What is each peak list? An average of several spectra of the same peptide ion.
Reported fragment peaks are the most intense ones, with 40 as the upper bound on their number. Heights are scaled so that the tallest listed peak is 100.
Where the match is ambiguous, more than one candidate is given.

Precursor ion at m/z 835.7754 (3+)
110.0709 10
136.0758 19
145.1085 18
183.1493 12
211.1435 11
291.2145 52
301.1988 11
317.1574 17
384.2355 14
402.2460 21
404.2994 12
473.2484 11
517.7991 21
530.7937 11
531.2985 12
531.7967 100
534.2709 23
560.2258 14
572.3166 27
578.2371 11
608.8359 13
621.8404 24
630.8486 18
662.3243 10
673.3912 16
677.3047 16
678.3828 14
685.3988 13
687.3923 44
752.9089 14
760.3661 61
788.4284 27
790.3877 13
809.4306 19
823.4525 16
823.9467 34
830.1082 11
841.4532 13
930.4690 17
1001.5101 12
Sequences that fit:
#1 (itraq4)-GDC(cam)TVLK(itraq4)PTLMAAVPEIMDR - confident
Elemental formula: C102[13C]6H185N27[15N]2O32S3; Matched intensity: 59%; Cleavages seen: 12 of 19
Explained peaks:
mz,ion
534.2709,y_4
760.3661,y_6 +PE
930.4690,y_8 +AV
1001.5101,y_9 +A
317.1574,b_2 +(itraq4)-GD
578.2371,b_4 +C(cam)T
677.3047,b_5 +V
790.3877,b_6 +L
531.7967,b_7++ +K(itraq4)
630.8486,b_9++ +PT
687.3923,b_10++ +L
752.9089,b_11++ +M
788.4284,b_12++ +A
823.9467,b_13++ +A
560.2258,b_4-H2O
621.8404,b_9-H2O++
678.3828,b_10-H2O++
830.1082,parent-NH3+++
145.1085,cleaved tag

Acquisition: This one is from Plasmodium falciparum. Acquired with HCD fragmentation.